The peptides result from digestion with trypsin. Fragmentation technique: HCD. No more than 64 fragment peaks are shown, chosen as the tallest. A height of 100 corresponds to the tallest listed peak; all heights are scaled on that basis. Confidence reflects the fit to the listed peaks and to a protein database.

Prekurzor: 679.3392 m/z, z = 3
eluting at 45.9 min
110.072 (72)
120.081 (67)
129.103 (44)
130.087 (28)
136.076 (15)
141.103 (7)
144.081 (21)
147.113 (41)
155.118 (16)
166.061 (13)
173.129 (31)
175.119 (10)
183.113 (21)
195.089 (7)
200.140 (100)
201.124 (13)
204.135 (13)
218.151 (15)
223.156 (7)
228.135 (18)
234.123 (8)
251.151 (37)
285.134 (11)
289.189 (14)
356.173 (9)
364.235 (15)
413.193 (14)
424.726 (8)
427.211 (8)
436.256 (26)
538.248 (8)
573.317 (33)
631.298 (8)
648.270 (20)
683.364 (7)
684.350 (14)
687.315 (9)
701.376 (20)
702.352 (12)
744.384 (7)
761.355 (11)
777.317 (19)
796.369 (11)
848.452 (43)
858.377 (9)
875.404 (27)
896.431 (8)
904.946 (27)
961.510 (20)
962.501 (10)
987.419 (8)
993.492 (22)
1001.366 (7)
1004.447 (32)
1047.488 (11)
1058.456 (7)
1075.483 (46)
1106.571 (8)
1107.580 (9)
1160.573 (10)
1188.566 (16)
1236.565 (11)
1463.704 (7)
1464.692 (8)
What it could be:
- NLGGRDFDEALFQHFAAK (confidence 65%)
- NLGGRDFDEAIFQHFAAK (confidence 30%)
These differ only by I and L, which have the same mass.
Fragment matches, assuming the first:
m/z 147.113: y1 +K
m/z 218.151: y2 +A
m/z 289.189: y3 +A
m/z 436.256: y4 +F
m/z 573.317: y5 +H
m/z 701.376: y6 +Q
m/z 848.452: y7 +F
m/z 424.726: y7²⁺
m/z 904.946: y16²⁺
m/z 228.135: b2 +NL
m/z 875.404: b8
m/z 1004.447: b9 +E
m/z 1075.483: b10 +A
m/z 538.248: b10²⁺
m/z 1188.566: b11 +L
m/z 1463.704: b13 +FQ
m/z 129.103: y1-H2O
m/z 130.087: y1-NH3
m/z 201.124: y2-NH3
m/z 684.350: y6-NH3
m/z 761.355: y13-NH3²⁺
m/z 896.431: y16-NH3²⁺
m/z 858.377: b8-NH3
m/z 987.419: b9-NH3
m/z 1058.456: b10-NH3
m/z 200.140: a2
m/z 1047.488: a10
m/z 1160.573: a11
m/z 285.134: int(HF)
m/z 356.173: int(HFA)
m/z 413.193: int(FQH)
m/z 427.211: int(HFAA)
m/z 110.072: H immonium
m/z 120.081: F immonium